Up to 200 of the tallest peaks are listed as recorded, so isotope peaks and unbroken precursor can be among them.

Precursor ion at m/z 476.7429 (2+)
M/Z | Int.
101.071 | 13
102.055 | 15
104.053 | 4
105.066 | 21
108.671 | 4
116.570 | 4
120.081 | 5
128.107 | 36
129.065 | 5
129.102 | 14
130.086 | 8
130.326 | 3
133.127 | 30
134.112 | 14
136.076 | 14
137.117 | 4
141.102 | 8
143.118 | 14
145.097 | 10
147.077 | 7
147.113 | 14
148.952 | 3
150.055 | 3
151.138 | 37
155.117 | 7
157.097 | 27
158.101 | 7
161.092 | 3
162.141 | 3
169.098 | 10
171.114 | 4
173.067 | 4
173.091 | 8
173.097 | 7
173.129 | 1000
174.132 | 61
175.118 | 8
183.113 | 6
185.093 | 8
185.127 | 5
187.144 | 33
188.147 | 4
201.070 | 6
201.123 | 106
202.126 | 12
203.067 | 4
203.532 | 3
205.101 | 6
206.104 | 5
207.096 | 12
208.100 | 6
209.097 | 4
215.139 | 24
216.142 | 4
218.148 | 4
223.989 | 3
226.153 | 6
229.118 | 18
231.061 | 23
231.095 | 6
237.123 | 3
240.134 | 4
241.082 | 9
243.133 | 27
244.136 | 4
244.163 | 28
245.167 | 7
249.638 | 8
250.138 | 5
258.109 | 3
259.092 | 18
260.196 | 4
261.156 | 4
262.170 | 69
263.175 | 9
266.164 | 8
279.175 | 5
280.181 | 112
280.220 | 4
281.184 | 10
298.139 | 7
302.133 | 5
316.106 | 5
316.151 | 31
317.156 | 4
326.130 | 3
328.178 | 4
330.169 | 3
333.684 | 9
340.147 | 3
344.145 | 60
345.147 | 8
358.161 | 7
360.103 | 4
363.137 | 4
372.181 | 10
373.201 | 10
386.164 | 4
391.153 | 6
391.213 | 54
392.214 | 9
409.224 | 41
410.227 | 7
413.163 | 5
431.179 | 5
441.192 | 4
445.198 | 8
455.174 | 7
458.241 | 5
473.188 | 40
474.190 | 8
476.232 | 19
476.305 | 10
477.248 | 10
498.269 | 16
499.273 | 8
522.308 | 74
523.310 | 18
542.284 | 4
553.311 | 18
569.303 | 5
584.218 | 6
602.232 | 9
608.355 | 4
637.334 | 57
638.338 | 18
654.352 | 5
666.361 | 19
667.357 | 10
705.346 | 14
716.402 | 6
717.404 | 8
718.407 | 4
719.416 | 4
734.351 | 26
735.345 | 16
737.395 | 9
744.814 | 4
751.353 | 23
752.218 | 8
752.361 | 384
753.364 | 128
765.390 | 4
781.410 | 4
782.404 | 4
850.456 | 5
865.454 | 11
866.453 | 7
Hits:
1) SIDDLEEK(+4) [99%]
Modifications: a SILAC label on K8; Molecular formula: C39H61[2H]4N9O18; Calculated monoisotopic mass: 951.4699 Da; Matched intensity: 75%; Bond coverage: 6 of 7; Observed mass: 951.471 Da; Residues the ladder does not order: S1-I2
Marked peaks: 102.055: imm. E; 133.127: y1-18; 134.112: y1-17; 151.138: y1; 173.129: a2; 174.132: a2 iso1; 183.113: b2-18; 201.123: b2; 202.126: b2 iso1; 203.067: internal DD-28; 215.139: internal LE-28; 216.142: internal LE-28 iso1; 229.118: internal ID; 231.061: internal DD; 241.082: internal EE-18; 243.133: internal LE; 244.136: internal LE iso1; 259.092: internal EE; 262.170: y2-18; 263.175: y2-18 iso1; 280.181: y2; 281.184: y2 iso1; 298.139: b3-18; 316.151: b3; 317.156: b3 iso1; 344.145: internal IDD; 345.147: internal IDD iso1; 358.161: internal DLE; 391.213: y3-18; 392.214: y3-18 iso1; 409.224: y3; 410.227: y3 iso1; 413.163: b4-18; 431.179: b4; 473.188: internal DDLE; 474.190: internal DDLE iso1; 522.308: y4; 523.310: y4 iso1; 637.334: y5; 638.338: y5 iso1; 734.351: y6-18; 752.361: y6; 753.364: y6 iso1

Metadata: organism=Homo sapiens. The protein sample was treated with trypsin for digestion. Tandem mass spectra were obtained on Q Exactive Plus by means of HCD fragmentation.